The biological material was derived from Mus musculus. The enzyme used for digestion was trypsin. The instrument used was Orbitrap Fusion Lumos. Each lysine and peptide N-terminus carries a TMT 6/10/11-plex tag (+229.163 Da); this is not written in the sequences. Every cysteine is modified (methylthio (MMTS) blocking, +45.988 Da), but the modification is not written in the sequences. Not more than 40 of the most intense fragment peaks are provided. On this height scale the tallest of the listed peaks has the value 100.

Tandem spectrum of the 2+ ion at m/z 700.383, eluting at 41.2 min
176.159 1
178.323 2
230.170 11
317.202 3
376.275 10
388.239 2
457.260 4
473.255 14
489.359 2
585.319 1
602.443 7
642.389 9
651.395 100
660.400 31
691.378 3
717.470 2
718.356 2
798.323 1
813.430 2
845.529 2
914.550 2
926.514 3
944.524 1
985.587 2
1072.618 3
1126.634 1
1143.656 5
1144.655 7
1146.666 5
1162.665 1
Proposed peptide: SAS[+79.9663]QDLIK
ID confidence: confident
Modified residues: phosphorylation on S3 | Monoisotopic mass: 1398.7525 Da | Matched intensity: 66% | Backbone bonds with an ion: 7 of 7 | From protein: LIM and calponin homology domains-containing protein 1 (Limch1, Q3UH68) | Protein positions: 377-384 | Organism: Mus musculus | Measured neutral mass: 1398.751 Da
Assignments: 230.170 cleaved tag, 317.202 b1, 376.275 y1, 388.239 b2, 457.260 b3-H3PO4, 489.359 y2, 585.319 b4-H3PO4, 602.443 y3, 651.395 p-H3PO4²⁺, 691.378 p-H2O²⁺, 717.470 y4, 798.323 b5, 813.430 b6-H3PO4, 845.529 y5, 914.550 y6-H3PO4, 926.514 b7-H3PO4, 985.587 y7-H3PO4